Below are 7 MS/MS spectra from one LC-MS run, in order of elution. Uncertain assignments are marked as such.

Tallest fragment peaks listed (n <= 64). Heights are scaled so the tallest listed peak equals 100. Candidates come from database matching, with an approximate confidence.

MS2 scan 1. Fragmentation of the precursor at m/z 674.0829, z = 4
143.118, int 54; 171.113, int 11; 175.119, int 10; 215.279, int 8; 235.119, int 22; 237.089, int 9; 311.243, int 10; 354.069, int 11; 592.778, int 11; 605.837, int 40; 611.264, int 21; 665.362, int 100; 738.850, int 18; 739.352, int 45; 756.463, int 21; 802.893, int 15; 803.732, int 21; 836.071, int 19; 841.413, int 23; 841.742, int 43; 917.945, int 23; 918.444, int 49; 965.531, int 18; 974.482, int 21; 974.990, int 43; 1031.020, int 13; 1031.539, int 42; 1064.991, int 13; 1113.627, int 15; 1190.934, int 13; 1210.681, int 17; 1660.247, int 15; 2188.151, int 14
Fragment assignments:
a2: 143.118
y15++ iso1: 918.444
y12++ iso1: 739.352
y21+++ iso1: 841.742
y16++ iso1: 974.990
y15++: 917.945
y21+++: 841.413
y16++: 974.482
y12++: 738.850
y13++: 802.893
y17++: 1031.020
b2: 171.113
y1: 175.119
Potential peptides: {"AVNDTMLLTEKPEDRPQHQQADR as its M+1 isotope": "85%"}

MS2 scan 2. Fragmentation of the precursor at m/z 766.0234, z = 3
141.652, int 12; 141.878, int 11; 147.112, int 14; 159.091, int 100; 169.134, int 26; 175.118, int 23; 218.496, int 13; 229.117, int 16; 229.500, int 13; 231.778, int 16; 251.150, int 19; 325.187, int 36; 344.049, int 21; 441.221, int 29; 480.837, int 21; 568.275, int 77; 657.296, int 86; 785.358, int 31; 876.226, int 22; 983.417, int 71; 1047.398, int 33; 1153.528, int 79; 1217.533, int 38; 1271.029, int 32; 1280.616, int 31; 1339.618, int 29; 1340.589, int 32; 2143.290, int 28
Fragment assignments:
imm(W): 159.091
y5: 657.296
y10-CH4SO: 1153.528
b4: 568.275
y8-CH4SO: 983.417
y10: 1217.533
internal-PVQ: 325.187
y8: 1047.398
y6: 785.358
y3: 441.221
y1: 175.118
internal-ID: 229.117
Potential peptides: {"KFEYPVQWGIDM[Oxidation]QSEHER as its M+1 isotope": "90%"}

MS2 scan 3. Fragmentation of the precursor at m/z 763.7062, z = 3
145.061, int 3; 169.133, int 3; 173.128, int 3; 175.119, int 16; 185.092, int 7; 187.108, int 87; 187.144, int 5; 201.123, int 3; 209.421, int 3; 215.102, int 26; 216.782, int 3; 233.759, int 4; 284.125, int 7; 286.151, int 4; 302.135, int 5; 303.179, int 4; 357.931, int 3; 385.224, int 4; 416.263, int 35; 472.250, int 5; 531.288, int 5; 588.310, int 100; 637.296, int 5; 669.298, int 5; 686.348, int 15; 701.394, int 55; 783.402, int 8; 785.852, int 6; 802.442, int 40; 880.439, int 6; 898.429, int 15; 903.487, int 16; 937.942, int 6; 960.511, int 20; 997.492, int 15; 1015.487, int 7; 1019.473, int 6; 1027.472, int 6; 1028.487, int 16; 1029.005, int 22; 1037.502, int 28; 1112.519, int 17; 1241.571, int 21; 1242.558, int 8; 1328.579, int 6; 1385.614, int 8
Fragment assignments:
y5: 588.310
a2: 187.108
y6: 701.394
y7: 802.442
y3: 416.263
y19++: 1037.502
b2: 215.102
b11: 1241.571
y9: 960.511
b10: 1112.519
y1: 175.119
y8: 903.487
b9: 997.492
b6: 686.348
b13: 1385.614
b7: 783.402
b3-H2O: 284.125
b15-NH3++: 785.852
y4: 531.288
b3: 302.135
y9-NH3++: 472.250
y2-NH3: 286.151
y2: 303.179
internal-SL: 201.123
internal-SL-CO: 173.128
internal-SG: 145.061
Potential peptides: {"DVSLDRPVDDESGTTLGDLQR as its M+1 isotope": "99%"}

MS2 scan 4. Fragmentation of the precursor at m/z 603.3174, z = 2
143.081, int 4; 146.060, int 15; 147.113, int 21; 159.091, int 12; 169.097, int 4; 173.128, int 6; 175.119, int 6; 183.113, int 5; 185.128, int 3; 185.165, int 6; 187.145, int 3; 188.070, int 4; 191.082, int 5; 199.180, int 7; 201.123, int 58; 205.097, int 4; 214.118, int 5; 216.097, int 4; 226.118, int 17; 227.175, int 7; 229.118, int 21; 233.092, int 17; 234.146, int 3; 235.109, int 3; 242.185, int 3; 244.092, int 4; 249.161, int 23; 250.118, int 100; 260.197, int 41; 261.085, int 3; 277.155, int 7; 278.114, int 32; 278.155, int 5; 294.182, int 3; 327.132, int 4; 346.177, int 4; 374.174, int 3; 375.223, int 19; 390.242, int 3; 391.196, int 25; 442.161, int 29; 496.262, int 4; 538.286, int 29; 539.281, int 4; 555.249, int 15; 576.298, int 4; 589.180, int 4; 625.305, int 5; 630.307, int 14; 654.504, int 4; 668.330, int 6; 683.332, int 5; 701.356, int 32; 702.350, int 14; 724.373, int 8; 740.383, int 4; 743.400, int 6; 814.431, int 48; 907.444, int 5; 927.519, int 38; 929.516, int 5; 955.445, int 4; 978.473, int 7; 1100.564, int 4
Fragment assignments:
a2: 250.118
internal-DL-CO: 201.123
y6: 814.431
y2: 260.197
y7: 927.519
b2: 278.114
y5: 701.356
y4: 538.286
internal-YYD: 442.161
b3: 391.196
internal-YI-CO: 249.161
internal-DL: 229.118
y1: 147.113
y3: 375.223
internal-YI: 277.155
internal-IL: 227.175
internal-IL-CO: 199.180
y5-H2O: 683.332
internal-YY: 327.132
y2-H2O: 242.185
b2-NH3: 261.085
b3-NH3: 374.174
Potential peptides: {"NYILYYDLK as its M+1 isotope": "99%"}

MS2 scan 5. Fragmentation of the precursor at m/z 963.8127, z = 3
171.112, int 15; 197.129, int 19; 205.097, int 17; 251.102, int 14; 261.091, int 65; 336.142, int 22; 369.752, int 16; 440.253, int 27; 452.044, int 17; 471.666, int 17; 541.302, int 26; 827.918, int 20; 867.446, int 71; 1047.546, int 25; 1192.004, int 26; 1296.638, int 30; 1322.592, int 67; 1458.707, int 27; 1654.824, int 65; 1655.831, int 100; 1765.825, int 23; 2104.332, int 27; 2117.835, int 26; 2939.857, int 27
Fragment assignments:
y16 iso1: 1655.831
y7: 867.446
y16: 1654.824
internal-PTLQ: 440.253
y14: 1458.707
y20++: 1047.546
b3: 336.142
y16++: 827.918
b2: 205.097
Potential peptides: {"GFMEVETPTLQPVYGGAAATPFTTHHK as its M+2 isotope": "60%"}

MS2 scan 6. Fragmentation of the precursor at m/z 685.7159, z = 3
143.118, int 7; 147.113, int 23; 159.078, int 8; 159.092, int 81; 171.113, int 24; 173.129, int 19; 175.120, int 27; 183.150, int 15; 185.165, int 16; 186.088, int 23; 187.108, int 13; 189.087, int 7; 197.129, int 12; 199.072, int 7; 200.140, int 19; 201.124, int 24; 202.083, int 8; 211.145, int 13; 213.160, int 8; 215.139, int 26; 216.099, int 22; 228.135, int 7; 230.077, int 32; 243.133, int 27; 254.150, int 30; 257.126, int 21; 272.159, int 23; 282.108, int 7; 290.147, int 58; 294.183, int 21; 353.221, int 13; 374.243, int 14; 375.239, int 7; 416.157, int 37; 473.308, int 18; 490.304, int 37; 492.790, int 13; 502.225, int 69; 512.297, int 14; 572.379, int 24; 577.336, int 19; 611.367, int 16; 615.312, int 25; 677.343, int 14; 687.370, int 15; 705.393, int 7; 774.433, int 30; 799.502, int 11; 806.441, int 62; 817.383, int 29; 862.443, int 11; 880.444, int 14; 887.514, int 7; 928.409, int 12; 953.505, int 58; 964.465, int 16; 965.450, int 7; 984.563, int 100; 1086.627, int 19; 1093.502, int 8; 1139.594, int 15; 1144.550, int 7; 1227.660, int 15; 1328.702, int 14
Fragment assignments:
y8: 984.563
y6: 774.433
b3-H2O: 254.150
y1: 175.120
b2: 171.113
b3: 272.159
y5: 611.367
y10: 1227.660
y11: 1328.702
y4: 512.297
y8++: 492.790
b4-H2O: 353.221
a2: 143.118
y7: 887.514
y3: 375.239
Potential peptides: {"VATVLELTNEPIYVHLSR as its M+1 isotope": "99%"}

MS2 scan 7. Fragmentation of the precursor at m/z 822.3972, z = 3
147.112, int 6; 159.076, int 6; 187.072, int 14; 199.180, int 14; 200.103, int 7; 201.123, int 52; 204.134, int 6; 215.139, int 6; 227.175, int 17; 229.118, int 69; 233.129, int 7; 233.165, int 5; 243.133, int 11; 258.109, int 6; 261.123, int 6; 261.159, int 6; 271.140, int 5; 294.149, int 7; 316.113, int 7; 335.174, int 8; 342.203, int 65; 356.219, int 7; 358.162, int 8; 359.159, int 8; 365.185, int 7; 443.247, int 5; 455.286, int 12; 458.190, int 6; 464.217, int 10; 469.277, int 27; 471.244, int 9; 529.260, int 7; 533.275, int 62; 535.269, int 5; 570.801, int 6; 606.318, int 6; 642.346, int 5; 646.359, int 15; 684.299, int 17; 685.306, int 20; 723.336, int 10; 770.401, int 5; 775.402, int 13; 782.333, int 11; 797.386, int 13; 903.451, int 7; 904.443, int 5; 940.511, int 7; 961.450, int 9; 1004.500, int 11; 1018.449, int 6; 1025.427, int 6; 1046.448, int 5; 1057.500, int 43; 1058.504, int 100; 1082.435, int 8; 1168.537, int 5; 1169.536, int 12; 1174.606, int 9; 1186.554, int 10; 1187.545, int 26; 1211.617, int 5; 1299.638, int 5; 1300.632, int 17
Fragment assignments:
y5: 533.275
y5-CH4SO: 469.277
b7: 685.306
y6: 646.359
b2: 187.072
y7: 775.402
y9: 1004.500
y11: 1174.606
internal-TQE: 359.159
y3: 365.185
y2: 294.149
b3: 316.113
y9-CH4SO: 940.511
y8: 903.451
y1: 147.112
a2: 159.076
a10: 1018.449
b5: 458.190
b10: 1046.448
internal-AAQ: 271.140
Potential peptides: {"GEEAAQVTMEMIGLTQEIPAAM[Oxidation]K as its M+1 isotope": "99%"}

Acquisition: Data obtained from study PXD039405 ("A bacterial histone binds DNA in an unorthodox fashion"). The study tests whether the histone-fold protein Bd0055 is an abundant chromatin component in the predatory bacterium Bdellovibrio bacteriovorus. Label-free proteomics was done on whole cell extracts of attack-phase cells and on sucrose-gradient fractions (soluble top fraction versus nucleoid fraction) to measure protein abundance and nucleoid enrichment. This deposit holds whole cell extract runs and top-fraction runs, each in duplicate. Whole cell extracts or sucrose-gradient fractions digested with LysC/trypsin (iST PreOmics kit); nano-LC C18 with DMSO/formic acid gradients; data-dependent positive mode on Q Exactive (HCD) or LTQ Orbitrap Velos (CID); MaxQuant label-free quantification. The sample: organism: Bdellovibrio bacteriovorus; material: cells; extract: whole cell extract; method: Q Exactive, HCD, 120 min gradient. For digestion, trypsin was used. Peptide fragmentation: HCD.